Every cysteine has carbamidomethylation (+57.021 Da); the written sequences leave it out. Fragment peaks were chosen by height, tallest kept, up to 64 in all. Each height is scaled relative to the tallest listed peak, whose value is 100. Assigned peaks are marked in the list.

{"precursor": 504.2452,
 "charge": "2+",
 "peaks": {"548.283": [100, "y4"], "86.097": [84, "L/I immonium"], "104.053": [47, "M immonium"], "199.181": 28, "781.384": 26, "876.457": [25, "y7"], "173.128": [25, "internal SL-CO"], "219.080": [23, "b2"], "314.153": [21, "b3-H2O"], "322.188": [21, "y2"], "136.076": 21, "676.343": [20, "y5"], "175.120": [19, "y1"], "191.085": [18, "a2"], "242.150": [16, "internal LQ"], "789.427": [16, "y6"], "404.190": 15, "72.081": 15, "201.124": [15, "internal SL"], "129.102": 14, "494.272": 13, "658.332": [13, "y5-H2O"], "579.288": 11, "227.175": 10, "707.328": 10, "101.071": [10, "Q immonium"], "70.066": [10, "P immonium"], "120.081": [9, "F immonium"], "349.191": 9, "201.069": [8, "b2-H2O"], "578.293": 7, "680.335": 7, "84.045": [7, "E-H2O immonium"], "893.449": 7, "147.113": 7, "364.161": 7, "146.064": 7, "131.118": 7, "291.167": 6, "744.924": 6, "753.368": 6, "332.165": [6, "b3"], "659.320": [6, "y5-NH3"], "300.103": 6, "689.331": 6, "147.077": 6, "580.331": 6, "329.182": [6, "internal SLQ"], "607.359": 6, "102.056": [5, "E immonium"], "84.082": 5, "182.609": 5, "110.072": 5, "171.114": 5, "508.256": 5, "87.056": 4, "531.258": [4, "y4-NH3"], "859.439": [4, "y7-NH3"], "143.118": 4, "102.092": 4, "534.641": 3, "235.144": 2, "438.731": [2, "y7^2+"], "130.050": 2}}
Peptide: MSLQPEFR (confidence 0.90)
Modified residues: none
Chemical formula: C44H70N12O13S
Calculated mass: 1006.4906 Da
Matched intensity: 63%
Cleavages seen: 6 of 7
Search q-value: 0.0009
Observed mass: 1006.476 Da
Order not fixed by the main ion series: P5-E6

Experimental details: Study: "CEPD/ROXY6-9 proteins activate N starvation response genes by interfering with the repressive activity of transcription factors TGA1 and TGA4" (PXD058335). The biological material was derived from Arabidopsis thaliana. Sample details: strain: Col-0; material: root; treatment: biotin 150 µM, 1 h; extract: streptavidin pull-down of biotinylated proteins. Digestion of the proteins employed trypsin. The spectra were recorded on Q Exactive HF. Fragments with a clear isotope pattern were recalculated as singly charged ions.